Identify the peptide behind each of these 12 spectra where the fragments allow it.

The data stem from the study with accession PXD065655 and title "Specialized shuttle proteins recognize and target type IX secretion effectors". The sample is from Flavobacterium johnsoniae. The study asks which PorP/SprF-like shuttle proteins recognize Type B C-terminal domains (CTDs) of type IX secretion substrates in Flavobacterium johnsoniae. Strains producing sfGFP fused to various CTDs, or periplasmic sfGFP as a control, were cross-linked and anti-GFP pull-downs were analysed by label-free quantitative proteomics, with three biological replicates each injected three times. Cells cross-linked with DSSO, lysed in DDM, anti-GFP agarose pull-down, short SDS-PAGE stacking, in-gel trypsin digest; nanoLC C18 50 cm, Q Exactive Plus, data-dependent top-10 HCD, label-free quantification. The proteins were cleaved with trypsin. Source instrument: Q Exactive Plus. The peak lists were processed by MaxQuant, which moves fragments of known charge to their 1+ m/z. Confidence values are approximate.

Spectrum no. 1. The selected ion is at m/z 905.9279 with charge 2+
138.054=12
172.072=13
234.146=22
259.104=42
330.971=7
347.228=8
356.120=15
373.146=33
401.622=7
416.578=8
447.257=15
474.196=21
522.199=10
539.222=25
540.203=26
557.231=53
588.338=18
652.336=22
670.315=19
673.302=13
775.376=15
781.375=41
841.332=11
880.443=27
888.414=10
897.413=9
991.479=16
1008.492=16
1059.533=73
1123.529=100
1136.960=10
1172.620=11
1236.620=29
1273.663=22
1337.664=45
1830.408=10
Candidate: [Carbamidomethyl]-SNNTTIDQVESM[Oxidation]ALSK
Estimated confidence: moderate, 65%
Neutral mass: 1809.841 Da
Fragment annotation: y2 at 234.146, b2 at 259.104, y3 at 347.228, b3-NH3 at 356.120, b3 at 373.146, b4 at 474.196, b5-H2O at 557.231, y6-CH4SO at 588.338, y6 at 652.336, b6-H2O at 670.315, y7 at 781.375, y8 at 880.443, prec-NH3++ at 897.413, y9-NH3 at 991.479, y9 at 1008.492, y10-CH4SO at 1059.533, y10 at 1123.529, y11-CH4SO at 1172.620, y11 at 1236.620, y12-CH4SO at 1273.663, y12 at 1337.664

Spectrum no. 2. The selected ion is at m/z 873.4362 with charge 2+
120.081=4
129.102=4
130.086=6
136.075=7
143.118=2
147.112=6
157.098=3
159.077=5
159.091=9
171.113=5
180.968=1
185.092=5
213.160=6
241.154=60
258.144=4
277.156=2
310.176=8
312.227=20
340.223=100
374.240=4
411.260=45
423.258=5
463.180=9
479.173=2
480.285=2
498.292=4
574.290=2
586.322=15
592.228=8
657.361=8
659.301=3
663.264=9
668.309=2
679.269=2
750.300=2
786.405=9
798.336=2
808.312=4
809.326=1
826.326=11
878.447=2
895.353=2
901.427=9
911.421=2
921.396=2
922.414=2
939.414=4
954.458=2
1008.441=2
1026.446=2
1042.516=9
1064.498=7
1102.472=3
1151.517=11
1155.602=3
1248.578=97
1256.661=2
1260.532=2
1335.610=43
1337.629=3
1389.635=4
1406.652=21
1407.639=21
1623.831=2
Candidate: [Formyl]-VLVASPSYDEAYLYK
Estimated confidence: strong, 90%
Bond coverage: 13 of 14 | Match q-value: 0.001 | Species: Flavobacterium johnsoniae | Neutral mass: 1744.858 Da
Fragment annotation: y1-H2O at 129.102, y1-NH3 at 130.086, imm. Y at 136.075, int(VA-CO) at 143.118, y1 at 147.112, int(SP-CO) at 157.098, int(AS) at 159.077, int(VA) at 171.113, int(SP) at 185.092, a2 at 213.160, b2 at 241.154, int(VAS) at 258.144, int(YL) at 277.156, y2 at 310.176, a3 at 312.227, b3 at 340.223, b4 at 411.260, y3 at 423.258, int(PSYD) at 463.180, int(YDEA) at 479.173, b5-H2O at 480.285, b5 at 498.292, y4 at 586.322, int(PSYDE) at 592.228, y5 at 657.361, y11-H2O++ at 659.301, int(PSYDEA) at 663.264, y11++ at 668.309, y6 at 786.405, y7 at 901.427, y8 at 1064.498, y9 at 1151.517, y10 at 1248.578, y11 at 1335.610, y12 at 1406.652

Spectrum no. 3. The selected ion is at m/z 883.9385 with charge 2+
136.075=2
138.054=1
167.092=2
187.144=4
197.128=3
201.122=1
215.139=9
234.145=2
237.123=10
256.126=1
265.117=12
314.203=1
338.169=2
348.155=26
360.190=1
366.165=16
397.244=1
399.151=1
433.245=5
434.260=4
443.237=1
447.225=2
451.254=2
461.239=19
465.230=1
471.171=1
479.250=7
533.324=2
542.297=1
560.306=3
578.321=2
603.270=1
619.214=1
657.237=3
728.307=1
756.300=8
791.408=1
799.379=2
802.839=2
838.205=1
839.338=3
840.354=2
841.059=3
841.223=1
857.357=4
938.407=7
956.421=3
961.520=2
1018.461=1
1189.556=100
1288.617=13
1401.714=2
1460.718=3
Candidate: TYTIVPED[Carbamidomethyl]EEVTVSK
Estimated confidence: weak, 40%
Alternatives: TYTIVPE[Carbamidomethyl]DEEVTVSK, very weak, 30%
Too few site-determining ions to place the modification firmly.
Neutral mass: 1765.862 Da
Fragment annotation, taking the likeliest candidate: imm. Y at 136.075, int(TI-CO) at 187.144, int(VP) at 197.128, int(VT) at 201.122, int(TI) at 215.139, y2 at 234.145, a2 at 237.123, b2 at 265.117, a3 at 338.169, b3-H2O at 348.155, b3 at 366.165, int(PED[Carbamidomethyl]) at 399.151, y4 at 434.260, a4 at 451.254, b4-H2O at 461.239, b4 at 479.250, y5 at 533.324, b5-H2O at 560.306, b5 at 578.321, int(PED[Carbamidomethyl]EE) at 657.237, int(PED[Carbamidomethyl]EEV) at 756.300, y7 at 791.408, y10 at 1189.556, y11 at 1288.617, y12 at 1401.714

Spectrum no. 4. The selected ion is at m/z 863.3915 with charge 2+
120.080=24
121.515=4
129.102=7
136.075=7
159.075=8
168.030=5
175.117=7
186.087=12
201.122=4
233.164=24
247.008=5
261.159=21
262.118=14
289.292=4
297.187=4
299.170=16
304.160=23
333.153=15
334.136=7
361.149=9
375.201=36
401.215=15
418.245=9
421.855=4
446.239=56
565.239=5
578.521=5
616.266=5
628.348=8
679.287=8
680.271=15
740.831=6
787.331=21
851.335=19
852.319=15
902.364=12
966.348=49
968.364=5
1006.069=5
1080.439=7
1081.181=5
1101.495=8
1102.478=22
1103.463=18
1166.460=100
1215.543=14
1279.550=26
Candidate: IFNAISLNGDN[Deamidated]M[Oxidation]NER picked at isotope +1
Estimated confidence: moderate, 75%
Neutral mass: 1724.768 Da (M+1 peak)
Fragment annotation: imm. F at 120.080, y1 at 175.117, int(NA) at 186.087, int(IS) at 201.122, a2 at 233.164, b2 at 261.159, int(FN) at 262.118, int(NAI) at 299.170, y2 at 304.160, int(FNA) at 333.153, b3 at 375.201, a4 at 418.245, b4 at 446.239, y4 at 565.239, y5-CH4SO at 616.266, b6-H2O at 628.348, y5 at 680.271, y7 at 852.319, y8 at 966.348, y10-CH4SO at 1102.478, y10 at 1166.460, y11 at 1279.550

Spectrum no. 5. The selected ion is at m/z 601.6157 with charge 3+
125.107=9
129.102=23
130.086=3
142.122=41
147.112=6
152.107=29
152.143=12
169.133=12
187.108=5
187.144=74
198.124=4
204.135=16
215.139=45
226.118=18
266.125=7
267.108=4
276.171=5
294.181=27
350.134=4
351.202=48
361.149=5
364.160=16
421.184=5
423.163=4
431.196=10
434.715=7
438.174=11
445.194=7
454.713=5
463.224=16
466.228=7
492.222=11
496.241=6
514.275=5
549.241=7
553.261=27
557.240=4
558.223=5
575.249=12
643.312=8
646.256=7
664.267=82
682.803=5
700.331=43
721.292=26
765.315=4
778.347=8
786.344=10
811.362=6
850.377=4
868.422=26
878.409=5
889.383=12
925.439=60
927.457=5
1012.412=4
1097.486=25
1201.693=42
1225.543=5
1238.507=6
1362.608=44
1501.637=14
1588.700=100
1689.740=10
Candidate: LTPEHQGDPQFSD[Carbamidomethyl]FK
Estimated confidence: moderate, 75%
Neutral mass: 1801.825 Da
Fragment annotation: y1-H2O at 129.102, y1-NH3 at 130.086, y1 at 147.112, a2 at 187.144, int(PQ-CO) at 198.124, b2 at 215.139, int(PQ) at 226.118, int(HQ) at 266.125, int(EH) at 267.108, y2-H2O at 276.171, y2 at 294.181, int(PEH) at 364.160, int(HQGD) at 438.174, y7-NH3++ at 454.713, y7++ at 463.224, y3 at 466.228, int(PEHQ) at 492.222, y9++ at 549.241, y4 at 553.261, int(PEHQGD) at 664.267, y5 at 700.331, y13-NH3++ at 786.344, y6-NH3 at 811.362, b8 at 878.409, y7 at 925.439, y9 at 1097.486, y10 at 1225.543, y11 at 1362.608, y13 at 1588.700, y14 at 1689.740

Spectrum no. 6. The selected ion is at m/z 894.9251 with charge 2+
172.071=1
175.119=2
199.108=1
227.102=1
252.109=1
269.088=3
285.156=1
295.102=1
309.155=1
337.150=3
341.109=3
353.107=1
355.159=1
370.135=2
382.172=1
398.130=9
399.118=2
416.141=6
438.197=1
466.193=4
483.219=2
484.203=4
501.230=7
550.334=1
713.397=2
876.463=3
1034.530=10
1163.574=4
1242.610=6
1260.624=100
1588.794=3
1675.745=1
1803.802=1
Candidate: [Formyl]-ESNGLPEGTYYYIVR
Estimated confidence: weak, 55%
Alternatives: ES[Formyl]NGLPEGTYYYIVR, very weak, 30%
Too few site-determining ions to place the modification firmly.
Species: Flavobacterium johnsoniae | Neutral mass: 1787.836 Da
Fragment annotation, taking the likeliest candidate: int(NG) at 172.071, y1 at 175.119, int(PE-CO) at 199.108, int(PE) at 227.102, int(NGL) at 285.156, b3-H2O at 341.109, b4-H2O at 398.130, b4-NH3 at 399.118, b4 at 416.141, y4 at 550.334, y5 at 713.397, y6 at 876.463, y8 at 1034.530, y9 at 1163.574, y10-H2O at 1242.610, y10 at 1260.624

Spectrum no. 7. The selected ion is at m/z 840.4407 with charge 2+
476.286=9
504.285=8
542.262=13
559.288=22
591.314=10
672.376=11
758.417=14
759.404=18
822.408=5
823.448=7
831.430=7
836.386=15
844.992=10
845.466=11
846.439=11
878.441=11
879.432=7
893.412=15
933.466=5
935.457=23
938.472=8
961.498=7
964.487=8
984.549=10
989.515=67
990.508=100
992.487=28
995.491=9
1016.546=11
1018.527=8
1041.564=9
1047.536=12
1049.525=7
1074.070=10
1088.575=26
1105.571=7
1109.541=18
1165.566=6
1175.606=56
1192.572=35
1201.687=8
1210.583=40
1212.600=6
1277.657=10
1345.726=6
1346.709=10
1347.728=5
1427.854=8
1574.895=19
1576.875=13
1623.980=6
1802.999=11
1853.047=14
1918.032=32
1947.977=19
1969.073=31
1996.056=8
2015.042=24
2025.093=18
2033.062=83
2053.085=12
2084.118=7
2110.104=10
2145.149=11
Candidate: GYIGLSVPNFIQTNR picked at isotope +1
Estimated confidence: very weak, 30%
Alternatives: GYIGLSVPN[Deamidated]FIQTNR, very weak, 20%
A deamidated peptide is hard to tell from a heavier isotope of the unmodified one.
Neutral mass: 1678.867 Da (M+1 peak)
Fragment annotation, taking the likeliest candidate: a5 at 476.286, b5 at 504.285, b6 at 591.314, b7-H2O at 672.376, prec-NH3++ at 831.430, y8 at 989.515, y9 at 1088.575, y10 at 1175.606, y12 at 1345.726

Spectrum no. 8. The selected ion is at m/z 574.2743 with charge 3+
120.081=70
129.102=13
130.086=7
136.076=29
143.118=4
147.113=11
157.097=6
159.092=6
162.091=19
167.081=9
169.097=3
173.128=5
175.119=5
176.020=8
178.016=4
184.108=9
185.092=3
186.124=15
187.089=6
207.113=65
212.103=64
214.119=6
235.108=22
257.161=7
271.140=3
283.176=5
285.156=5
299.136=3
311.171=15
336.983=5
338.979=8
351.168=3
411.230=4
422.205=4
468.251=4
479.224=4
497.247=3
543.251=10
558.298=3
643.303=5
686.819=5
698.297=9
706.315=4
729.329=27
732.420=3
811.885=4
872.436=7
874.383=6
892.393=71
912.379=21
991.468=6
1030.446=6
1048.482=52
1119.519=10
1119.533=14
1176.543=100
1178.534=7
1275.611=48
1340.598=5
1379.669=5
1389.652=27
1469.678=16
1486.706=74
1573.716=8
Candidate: FSPNVGAGVYWH[Carbamidomethyl]SDK
Estimated confidence: weak, 45%
Alternatives: FSPNVGAGVYWHSD[Carbamidomethyl]K, very weak, 30%
Too few site-determining ions to place the modification firmly.
Neutral mass: 1719.801 Da
Fragment annotation, taking the likeliest candidate: imm. F at 120.081, y1-H2O at 129.102, y1-NH3 at 130.086, imm. Y at 136.076, y1 at 147.113, int(VG) at 157.097, imm. W at 159.092, int(SP-H2O) at 167.081, int(PN-CO) at 184.108, int(SP) at 185.092, int(NV-CO) at 186.124, a2 at 207.113, int(PN) at 212.103, int(NV) at 214.119, b2 at 235.108, int(NVG) at 271.140, int(VGAG) at 285.156, int(SPN) at 299.136, int(PNV) at 311.171, y4 at 543.251, b12++ at 686.819, y5 at 729.329, y6-H2O at 874.383, y6 at 892.393, y7 at 991.468, y8 at 1048.482, y9 at 1119.519, y10 at 1176.543, y11 at 1275.611, y12 at 1389.652, y13-NH3 at 1469.678, y13 at 1486.706

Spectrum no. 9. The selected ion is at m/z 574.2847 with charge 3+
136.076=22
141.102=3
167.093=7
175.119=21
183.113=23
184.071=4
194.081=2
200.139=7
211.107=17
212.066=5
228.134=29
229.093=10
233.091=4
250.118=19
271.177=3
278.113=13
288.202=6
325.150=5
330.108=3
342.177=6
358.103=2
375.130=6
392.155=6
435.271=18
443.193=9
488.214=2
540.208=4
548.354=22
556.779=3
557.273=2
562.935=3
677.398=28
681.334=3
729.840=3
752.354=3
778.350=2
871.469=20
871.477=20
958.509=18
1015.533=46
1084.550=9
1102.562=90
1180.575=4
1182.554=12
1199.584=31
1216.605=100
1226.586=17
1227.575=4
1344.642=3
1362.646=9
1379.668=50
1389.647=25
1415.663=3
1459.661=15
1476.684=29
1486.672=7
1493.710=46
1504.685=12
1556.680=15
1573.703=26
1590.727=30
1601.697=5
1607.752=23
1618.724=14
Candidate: LNNYNSGSH[Carbamidomethyl]EIFLR
Estimated confidence: moderate, 75%
Neutral mass: 1719.832 Da
Fragment annotation: imm. Y at 136.076, y1 at 175.119, a2 at 200.139, b2-NH3 at 211.107, b2 at 228.134, int(NN) at 229.093, int(NY-CO) at 250.118, y2-NH3 at 271.177, int(NY) at 278.113, y2 at 288.202, b3-NH3 at 325.150, b3 at 342.177, int(NNY) at 392.155, y3 at 435.271, b4-NH3 at 488.214, y4 at 548.354, y5 at 677.398, y11-H2O++ at 681.334, y6 at 871.477, y7 at 958.509, y8 at 1015.533, y9-H2O at 1084.550, y9 at 1102.562, y10-NH3 at 1199.584, y10 at 1216.605, y11-NH3 at 1362.646, y11 at 1379.668, y12-NH3 at 1476.684, y12 at 1493.710, y13-NH3 at 1590.727, y13 at 1607.752

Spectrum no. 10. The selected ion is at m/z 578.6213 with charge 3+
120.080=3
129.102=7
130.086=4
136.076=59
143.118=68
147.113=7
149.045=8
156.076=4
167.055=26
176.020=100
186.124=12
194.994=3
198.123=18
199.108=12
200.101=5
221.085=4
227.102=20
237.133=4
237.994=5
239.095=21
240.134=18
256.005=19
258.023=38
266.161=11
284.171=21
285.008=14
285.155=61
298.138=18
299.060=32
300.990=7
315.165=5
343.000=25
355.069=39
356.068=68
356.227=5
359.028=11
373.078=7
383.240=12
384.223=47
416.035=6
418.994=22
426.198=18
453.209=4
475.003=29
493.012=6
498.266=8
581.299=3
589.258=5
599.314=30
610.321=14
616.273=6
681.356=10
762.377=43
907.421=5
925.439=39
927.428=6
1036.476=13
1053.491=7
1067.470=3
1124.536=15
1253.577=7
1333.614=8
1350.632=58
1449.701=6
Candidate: [Carbamidomethyl]-LNVPEAQYYTDVHK
Estimated confidence: moderate, 75%
Neutral mass: 1732.842 Da
Fragment annotation: y1-H2O at 129.102, y1-NH3 at 130.086, imm. Y at 136.076, a1 at 143.118, y1 at 147.113, int(PE-CO) at 199.108, int(AQ) at 200.101, int(PE) at 227.102, int(VH) at 237.133, y2-H2O at 266.161, y2 at 284.171, b2 at 285.155, int(PEA) at 298.138, a3 at 356.227, y3 at 383.240, b3 at 384.223, int(PEAQ) at 426.198, int(TDVH) at 453.209, y4 at 498.266, y5-H2O at 581.299, int(PEAQY) at 589.258, y5 at 599.314, b5 at 610.321, b6 at 681.356, y6 at 762.377, y7 at 925.439, y8-NH3 at 1036.476, y8 at 1053.491, y9 at 1124.536, y10 at 1253.577, b11-H2O at 1333.614, y11 at 1350.632, y12 at 1449.701

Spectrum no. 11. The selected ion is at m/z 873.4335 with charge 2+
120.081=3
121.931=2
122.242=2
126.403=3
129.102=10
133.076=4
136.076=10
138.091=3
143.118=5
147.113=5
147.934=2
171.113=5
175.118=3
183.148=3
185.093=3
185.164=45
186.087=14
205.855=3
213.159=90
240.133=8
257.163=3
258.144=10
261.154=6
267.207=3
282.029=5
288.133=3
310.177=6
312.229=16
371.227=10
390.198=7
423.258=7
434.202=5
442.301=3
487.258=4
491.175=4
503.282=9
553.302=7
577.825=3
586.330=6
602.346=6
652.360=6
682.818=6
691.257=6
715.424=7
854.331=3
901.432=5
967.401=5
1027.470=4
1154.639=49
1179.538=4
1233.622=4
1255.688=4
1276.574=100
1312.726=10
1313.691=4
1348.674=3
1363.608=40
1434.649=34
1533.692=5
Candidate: VLVASPS[Formyl]YDEAYLYK
Estimated confidence: strong, 85%
Bond coverage: 10 of 14 | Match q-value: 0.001 | Species: Flavobacterium johnsoniae | Neutral mass: 1744.852 Da
Fragment annotation: y1-H2O at 129.102, imm. Y at 136.076, int(VA-CO) at 143.118, y1 at 147.113, int(VA) at 171.113, int(SP) at 185.093, a2 at 185.164, b2 at 213.159, int(VAS-H2O) at 240.133, int(VAS) at 258.144, y2 at 310.177, b3 at 312.229, int(LVAS) at 371.227, y3 at 423.258, int(PS[Formyl]YD) at 491.175, y4 at 586.330, int(PS[Formyl]YDEA) at 691.257, y7 at 901.432, y9 at 1179.538, y10 at 1276.574, y11 at 1363.608, y12 at 1434.649, y13 at 1533.692

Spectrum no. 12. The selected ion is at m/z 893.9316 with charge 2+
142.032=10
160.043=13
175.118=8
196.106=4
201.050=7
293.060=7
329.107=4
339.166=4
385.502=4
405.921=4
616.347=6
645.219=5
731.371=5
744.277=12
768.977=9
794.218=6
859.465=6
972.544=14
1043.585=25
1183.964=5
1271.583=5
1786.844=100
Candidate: [Formyl]-GDQSDNVALKDNDVIR
Estimated confidence: strong, 90%
Bond coverage: 9 of 15 | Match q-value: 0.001 | Species: Flavobacterium johnsoniae | Neutral mass: 1785.849 Da
Fragment annotation: y1 at 175.118, b2 at 201.050, b3 at 329.107, y5 at 616.347, b6 at 645.219, y6 at 731.371, b7 at 744.277, y7 at 859.465, y8 at 972.544, y9 at 1043.585, prec at 1786.844